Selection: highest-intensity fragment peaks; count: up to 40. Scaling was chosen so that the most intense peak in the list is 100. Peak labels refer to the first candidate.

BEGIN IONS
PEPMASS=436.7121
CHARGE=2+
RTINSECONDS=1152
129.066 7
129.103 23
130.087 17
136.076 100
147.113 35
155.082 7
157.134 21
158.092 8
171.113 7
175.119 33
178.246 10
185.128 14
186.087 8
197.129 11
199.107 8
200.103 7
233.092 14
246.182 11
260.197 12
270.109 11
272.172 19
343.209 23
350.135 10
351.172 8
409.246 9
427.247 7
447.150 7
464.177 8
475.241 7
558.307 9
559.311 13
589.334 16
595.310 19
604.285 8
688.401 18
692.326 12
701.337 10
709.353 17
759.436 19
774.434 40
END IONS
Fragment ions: y1 at 147.113 | y2 at 246.182 | y3 at 409.246 | y5 at 595.310 | y6 at 709.353 | b4 at 464.177 | y1-H2O at 129.103 | y1-NH3 at 130.087 | y6-NH3 at 692.326 | b4-NH3 at 447.150 | internal ADY at 350.135 | immonium Y at 136.076
Match: YNADYVK (prob. 99%)
Modifications: none
Formula: C40H57N9O13
Calculated mass: 871.4076 Da
Cleavages seen: 5 of 6
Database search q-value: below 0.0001
Order not fixed by the main ion series: A3-D4

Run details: Source organism: Moorella thermoacetica ATCC 39073. Sample conditions: strain: ATCC 39073. enzyme=trypsin. Spectra from Orbitrap Fusion Lumos, fragmentation method HCD.